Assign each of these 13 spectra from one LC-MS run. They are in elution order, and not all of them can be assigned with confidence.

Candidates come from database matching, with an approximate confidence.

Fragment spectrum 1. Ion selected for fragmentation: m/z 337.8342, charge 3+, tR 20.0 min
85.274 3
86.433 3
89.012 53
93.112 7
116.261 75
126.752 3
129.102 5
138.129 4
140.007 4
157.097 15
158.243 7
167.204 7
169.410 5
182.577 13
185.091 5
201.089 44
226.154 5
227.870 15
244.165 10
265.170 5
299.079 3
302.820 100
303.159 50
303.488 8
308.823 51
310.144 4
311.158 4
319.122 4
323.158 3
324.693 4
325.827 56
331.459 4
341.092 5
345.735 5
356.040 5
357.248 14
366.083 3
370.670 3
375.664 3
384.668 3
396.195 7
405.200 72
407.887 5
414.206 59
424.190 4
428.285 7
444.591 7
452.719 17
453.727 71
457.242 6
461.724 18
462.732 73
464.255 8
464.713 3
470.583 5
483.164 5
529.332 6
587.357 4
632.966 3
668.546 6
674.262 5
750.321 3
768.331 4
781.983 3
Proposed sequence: SPC[+58.0055]HTALPK (70%)
Observed mass: 1010.481 Da
Fragment annotation: 129.102 = y1-H2O; 157.097 = a2; 185.091 = b2; 226.154 = y2-H2O; 244.165 = y2; 265.170 = y5++; 308.823 = y8+++; 319.122 = b6-H2O++; 324.693 = y6-H2O++; 357.248 = y3; 375.664 = b7-H2O++; 384.668 = b7++; 405.200 = y7-H2O++; 414.206 = y7++; 424.190 = b8-H2O++; 428.285 = y4; 453.727 = y8-H2O++; 462.732 = y8++; 483.164 = b4; 529.332 = y5; 750.321 = b7-H2O; 768.331 = b7

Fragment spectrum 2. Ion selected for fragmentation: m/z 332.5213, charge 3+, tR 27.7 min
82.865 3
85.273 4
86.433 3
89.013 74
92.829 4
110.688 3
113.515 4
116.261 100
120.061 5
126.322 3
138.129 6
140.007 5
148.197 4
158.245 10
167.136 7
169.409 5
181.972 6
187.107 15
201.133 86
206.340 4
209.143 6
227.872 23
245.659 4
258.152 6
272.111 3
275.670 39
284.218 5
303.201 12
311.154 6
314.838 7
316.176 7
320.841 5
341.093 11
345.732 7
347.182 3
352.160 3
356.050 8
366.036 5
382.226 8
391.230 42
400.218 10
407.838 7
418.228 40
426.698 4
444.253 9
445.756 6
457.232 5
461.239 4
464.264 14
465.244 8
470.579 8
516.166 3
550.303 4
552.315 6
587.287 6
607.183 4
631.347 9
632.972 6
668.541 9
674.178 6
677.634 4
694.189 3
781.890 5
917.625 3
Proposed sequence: N[+0.9840]VHIIDGVK (95%)
Mods: deamidation on N1
Precursor mass error: -2.7 ppm
Cleavages seen: 5 of 8
Taxon: Bombyx mori
Observed mass: 994.542 Da
Fragment annotation: 187.107 = a2; 303.201 = y3; 347.182 = b6++; 352.160 = b3; 382.226 = y7-H2O++; 391.230 = y7++; 400.218 = y4-H2O; 418.228 = y4; 465.244 = b4

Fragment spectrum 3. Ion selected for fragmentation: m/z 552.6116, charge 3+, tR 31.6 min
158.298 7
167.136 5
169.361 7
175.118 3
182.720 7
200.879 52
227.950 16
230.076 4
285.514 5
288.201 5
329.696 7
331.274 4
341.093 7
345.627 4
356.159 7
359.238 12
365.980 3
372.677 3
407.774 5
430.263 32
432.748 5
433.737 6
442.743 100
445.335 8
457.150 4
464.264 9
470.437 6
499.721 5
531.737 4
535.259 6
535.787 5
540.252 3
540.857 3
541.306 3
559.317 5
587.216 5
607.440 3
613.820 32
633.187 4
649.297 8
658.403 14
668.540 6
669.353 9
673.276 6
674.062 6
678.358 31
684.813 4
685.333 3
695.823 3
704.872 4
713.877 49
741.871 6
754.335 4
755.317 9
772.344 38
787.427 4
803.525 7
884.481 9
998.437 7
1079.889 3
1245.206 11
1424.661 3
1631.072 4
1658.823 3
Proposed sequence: NN[+0.9840]AEDKVPEVEAALR (60%); else N[+0.9840]NAEDKVPEVEAALR (40%)
Taxon: Bombyx mori
Observed mass: 1654.813 Da
Fragment annotation (best match): 175.118 = y1; 230.076 = b2; 288.201 = y2; 329.696 = y6++; 359.238 = y3; 433.737 = y8-H2O++; 442.743 = y8++; 499.721 = b9++; 540.252 = b10-H2O++; 541.306 = y5-H2O; 559.317 = y5; 649.297 = b12++; 669.353 = y12-H2O++; 673.276 = b6; 678.358 = y12++; 684.813 = b13++; 704.872 = y13-H2O++; 713.877 = y13++; 754.335 = b7-H2O; 755.317 = b7-NH3; 772.344 = b7; 787.427 = y7; 884.481 = y8; 998.437 = b9

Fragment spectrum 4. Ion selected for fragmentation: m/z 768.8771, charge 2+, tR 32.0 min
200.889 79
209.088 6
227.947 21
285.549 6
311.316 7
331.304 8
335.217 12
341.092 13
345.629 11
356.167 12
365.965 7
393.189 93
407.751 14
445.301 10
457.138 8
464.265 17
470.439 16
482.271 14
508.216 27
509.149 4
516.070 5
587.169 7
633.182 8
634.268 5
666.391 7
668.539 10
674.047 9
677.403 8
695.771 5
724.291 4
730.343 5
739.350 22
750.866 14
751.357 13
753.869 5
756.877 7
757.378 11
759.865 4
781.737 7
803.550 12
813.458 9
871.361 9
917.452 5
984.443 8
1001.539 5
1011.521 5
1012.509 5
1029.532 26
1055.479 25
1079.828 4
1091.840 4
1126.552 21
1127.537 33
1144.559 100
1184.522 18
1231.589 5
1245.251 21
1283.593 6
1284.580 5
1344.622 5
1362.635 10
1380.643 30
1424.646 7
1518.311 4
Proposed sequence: RPVQ[+0.9840]ALFSQ[+0.9840]DSMR (99%)
Mods: deamidation on Q4 and deamidation on Q9
Precursor mass error: -0.4 ppm
Cleavages seen: 11 of 12
Observed mass: 1535.740 Da
Fragment annotation: 335.217 = b3-H2O; 393.189 = y3; 464.265 = b4-H2O; 482.271 = b4; 508.216 = y4; 666.391 = b6; 724.291 = y6; 759.865 = precursor-H2O++; 813.458 = b7; 871.361 = y7; 984.443 = y8; 1001.539 = a9; 1011.521 = b9-H2O; 1012.509 = b9-NH3; 1029.532 = b9; 1055.479 = y9; 1126.552 = b10-H2O; 1127.537 = b10-NH3; 1144.559 = b10; 1184.522 = y10; 1231.589 = b11; 1283.593 = y11; 1344.622 = b12-H2O; 1362.635 = b12; 1380.643 = y12

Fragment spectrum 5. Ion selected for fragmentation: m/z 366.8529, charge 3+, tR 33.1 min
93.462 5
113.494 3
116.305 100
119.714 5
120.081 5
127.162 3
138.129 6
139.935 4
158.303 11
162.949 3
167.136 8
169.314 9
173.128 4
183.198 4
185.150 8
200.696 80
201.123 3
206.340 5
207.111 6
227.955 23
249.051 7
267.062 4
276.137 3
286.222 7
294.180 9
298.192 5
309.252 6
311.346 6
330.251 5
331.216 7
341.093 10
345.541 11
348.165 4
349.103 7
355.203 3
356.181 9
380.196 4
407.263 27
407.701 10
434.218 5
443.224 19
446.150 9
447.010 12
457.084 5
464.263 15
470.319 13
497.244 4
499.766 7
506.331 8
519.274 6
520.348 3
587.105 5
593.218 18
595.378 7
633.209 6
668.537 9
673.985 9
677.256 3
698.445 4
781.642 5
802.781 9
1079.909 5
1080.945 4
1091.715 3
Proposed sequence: N[+0.9840]SNEFVIFK (25%); else NSN[+0.9840]EFVIFK (20%)
Observed mass: 1097.537 Da
Fragment annotation (best match): 120.081 = imm F; 294.180 = y2; 407.263 = y3; 446.150 = b4; 506.331 = y4; 593.218 = b5

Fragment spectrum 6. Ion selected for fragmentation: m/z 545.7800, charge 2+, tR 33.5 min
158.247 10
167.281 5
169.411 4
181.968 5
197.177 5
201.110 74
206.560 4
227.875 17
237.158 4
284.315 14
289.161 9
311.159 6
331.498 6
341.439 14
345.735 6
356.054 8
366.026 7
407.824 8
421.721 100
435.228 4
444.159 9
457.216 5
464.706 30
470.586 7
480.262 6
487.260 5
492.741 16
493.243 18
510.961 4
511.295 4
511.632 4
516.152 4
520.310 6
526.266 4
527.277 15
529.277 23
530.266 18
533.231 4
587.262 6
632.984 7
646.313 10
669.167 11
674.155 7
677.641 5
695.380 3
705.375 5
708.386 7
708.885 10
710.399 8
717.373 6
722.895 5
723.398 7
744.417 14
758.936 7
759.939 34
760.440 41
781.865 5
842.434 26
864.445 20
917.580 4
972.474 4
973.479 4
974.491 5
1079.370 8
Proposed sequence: FTPVLEN[+0.9840]NR (85%); else FTPVLENN[+0.9840]R (10%)
Mods: deamidation on N7
Precursor mass error: -0.0 ppm
Cleavages seen: 4 of 8
Observed mass: 1089.545 Da
Fragment annotation (best match): 289.161 = y2; 421.721 = y7++; 533.231 = y4; 646.313 = y5; 842.434 = y7

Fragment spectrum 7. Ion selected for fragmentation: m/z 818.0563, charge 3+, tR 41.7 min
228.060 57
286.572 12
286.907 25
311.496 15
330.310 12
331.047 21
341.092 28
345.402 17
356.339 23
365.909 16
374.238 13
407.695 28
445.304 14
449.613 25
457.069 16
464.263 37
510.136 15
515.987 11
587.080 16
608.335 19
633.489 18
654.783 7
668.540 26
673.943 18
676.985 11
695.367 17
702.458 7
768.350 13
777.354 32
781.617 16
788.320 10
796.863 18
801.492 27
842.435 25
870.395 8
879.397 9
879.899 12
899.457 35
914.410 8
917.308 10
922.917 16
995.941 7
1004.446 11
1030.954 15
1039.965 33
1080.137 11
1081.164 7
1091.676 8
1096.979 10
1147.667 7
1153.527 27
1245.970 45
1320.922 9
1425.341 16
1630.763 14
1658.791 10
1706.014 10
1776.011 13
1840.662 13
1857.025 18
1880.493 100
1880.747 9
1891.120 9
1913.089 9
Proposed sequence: DLDHSDAEASITAGGIGFSYANIK (90%)
Mods: none
Precursor mass error: -3.4 ppm
Cleavages seen: 8 of 23
Taxon: Bombyx mori
Observed mass: 2451.147 Da
Fragment annotation: 374.238 = y3; 608.335 = y5; 654.783 = b13-H2O++; 695.367 = y6; 768.350 = b16-H2O++; 777.354 = b16++; 796.863 = b17-H2O++; 842.435 = y7; 870.395 = b18-H2O++; 879.397 = b18++; 879.899 = b18++ 13C; 899.457 = y8; 922.917 = b19++; 1004.446 = b20++; 1030.954 = b21-H2O++; 1039.965 = b21++; 1096.979 = b22++; 1153.527 = b23++

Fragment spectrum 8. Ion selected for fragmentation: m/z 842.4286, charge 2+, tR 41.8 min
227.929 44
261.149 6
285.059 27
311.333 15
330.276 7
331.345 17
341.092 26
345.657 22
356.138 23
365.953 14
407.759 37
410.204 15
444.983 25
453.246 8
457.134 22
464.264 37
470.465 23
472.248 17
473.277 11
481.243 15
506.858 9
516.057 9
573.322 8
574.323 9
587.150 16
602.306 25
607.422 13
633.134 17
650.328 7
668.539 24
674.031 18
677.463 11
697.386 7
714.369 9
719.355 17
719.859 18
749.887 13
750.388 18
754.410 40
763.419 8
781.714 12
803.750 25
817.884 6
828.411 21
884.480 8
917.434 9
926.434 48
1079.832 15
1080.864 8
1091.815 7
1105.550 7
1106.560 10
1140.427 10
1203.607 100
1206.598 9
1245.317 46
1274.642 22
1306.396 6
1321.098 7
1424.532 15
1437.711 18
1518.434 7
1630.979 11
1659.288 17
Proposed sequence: FVYAPDQ[+0.9840]VIESSVTK (80%)
Observed mass: 1682.843 Da
Fragment annotation: 410.204 = b3; 453.246 = a4; 481.243 = b4; 602.306 = y11++; 650.328 = y6; 719.355 = y13++; 719.859 = y13++ 13C; 763.419 = y7; 1106.560 = y10; 1203.607 = y11; 1274.642 = y12; 1437.711 = y13

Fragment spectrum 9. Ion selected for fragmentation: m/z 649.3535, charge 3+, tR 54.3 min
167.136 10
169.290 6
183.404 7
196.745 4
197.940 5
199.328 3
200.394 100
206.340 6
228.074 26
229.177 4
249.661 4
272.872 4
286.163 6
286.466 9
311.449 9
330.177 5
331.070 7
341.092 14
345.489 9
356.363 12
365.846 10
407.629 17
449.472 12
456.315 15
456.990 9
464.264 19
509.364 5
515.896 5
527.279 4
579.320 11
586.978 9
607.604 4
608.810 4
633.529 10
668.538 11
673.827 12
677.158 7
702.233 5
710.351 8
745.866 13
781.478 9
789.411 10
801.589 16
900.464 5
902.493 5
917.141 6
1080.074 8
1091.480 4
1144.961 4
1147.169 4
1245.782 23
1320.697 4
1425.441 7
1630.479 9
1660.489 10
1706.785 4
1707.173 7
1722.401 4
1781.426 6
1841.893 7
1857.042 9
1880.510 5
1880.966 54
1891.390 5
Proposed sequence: AGADIVYVITTEDAAPVIK (55%)
Observed mass: 1945.039 Da
Fragment annotation: 456.315 = y4; 527.279 = b6; 579.320 = y11++; 789.411 = b8; 902.493 = b9

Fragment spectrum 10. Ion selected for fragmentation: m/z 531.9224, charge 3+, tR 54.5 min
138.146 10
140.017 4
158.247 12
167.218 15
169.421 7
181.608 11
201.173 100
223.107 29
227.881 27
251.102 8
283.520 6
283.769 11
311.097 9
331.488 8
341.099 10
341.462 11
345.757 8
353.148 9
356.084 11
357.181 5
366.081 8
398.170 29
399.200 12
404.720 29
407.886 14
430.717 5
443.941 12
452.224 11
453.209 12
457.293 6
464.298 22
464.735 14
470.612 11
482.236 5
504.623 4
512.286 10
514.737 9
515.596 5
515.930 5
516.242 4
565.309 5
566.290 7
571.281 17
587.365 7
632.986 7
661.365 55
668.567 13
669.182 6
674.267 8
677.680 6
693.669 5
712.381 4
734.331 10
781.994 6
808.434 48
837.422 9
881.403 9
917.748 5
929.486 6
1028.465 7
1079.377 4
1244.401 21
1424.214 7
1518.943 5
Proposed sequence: YENDVLFFIYN[+0.9840]R (35%)
Observed mass: 1592.745 Da
Fragment annotation: 357.181 = y5++; 430.717 = y6++; 453.209 = y3; 566.290 = y4; 734.331 = b6; 881.403 = b7; 1028.465 = b8

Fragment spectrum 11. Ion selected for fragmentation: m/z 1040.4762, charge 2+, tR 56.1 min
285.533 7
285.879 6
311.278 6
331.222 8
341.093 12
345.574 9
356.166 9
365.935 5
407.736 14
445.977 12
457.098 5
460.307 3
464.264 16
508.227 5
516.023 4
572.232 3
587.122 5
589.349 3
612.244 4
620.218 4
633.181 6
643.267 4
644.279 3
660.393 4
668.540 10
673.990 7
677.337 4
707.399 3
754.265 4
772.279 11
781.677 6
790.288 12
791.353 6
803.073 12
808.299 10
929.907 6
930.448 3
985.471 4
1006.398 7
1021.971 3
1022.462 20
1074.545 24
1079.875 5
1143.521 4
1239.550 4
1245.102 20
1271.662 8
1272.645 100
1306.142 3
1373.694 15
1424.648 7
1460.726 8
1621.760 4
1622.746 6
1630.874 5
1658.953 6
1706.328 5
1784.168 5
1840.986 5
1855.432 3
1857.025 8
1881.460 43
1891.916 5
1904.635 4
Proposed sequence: SLEEC[+58.0055]STPTPAN[+0.9840]MAESLIK (80%)
Observed mass: 2078.938 Da
Fragment annotation: 460.307 = y4; 589.349 = y5; 620.218 = b5; 660.393 = y6; 790.288 = b7-H2O; 808.299 = b7; 1006.398 = b9; 1074.545 = y10; 1272.645 = y12; 1373.694 = y13; 1460.726 = y14

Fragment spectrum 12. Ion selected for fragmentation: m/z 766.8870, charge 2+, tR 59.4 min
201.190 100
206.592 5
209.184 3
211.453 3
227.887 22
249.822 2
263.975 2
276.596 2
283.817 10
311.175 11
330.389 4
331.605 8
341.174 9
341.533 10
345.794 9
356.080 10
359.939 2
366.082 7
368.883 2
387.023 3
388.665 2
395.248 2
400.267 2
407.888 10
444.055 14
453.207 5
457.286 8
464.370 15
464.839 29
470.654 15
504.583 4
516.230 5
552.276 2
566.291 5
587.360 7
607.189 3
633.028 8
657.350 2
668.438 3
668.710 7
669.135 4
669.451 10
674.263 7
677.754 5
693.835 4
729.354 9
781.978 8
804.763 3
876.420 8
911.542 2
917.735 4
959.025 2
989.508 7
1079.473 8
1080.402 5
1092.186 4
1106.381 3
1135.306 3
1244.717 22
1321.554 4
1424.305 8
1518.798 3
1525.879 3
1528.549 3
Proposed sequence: LDSQ[+0.9840]VLFYIYN[+0.9840]R (50%); else LDSQVLFYIYN[+0.9840]R via the M+1 peak (20%)
Observed mass: 1531.759 Da
Fragment annotation (best match): 453.207 = y3; 566.291 = y4; 729.354 = y5; 876.420 = y6; 989.508 = y7

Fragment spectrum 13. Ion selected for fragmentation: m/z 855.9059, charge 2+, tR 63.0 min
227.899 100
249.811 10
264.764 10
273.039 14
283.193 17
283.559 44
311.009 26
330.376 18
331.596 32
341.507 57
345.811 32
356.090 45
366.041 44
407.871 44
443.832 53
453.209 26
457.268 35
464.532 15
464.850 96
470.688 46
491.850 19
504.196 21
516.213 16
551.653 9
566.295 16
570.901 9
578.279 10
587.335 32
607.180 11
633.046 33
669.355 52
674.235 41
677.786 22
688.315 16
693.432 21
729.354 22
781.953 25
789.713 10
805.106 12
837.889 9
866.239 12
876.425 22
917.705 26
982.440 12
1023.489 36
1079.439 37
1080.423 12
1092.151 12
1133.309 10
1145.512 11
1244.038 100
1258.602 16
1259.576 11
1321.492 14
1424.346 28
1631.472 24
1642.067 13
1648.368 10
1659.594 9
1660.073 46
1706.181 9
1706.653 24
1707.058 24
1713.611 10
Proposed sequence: N[+0.9840]AATSEIFFYIYN[+0.9840]R (45%)
Observed mass: 1709.797 Da
Fragment annotation: 453.209 = y3; 566.295 = y4; 688.315 = b7; 729.354 = y5; 876.425 = y6; 982.440 = b9; 1023.489 = y7; 1145.512 = b10; 1258.602 = b11

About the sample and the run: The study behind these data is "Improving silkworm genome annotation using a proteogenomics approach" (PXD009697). The sample material stems from Bombyx mori. Proteogenomic reannotation of the silkworm genome using about 9.8 million mass spectra pooled from earlier proteomics analyses of many silkworm tissues (silk glands, gonads, head, brain, endocrine glands, hemolymph, fat body, embryo) of domestic silkworm and posterior silk gland of wild silkworm. Spectra were searched to find new genes, splice variants and corrected gene models. The protein sample was treated with trypsin for digestion. Source instrument: LTQ Orbitrap.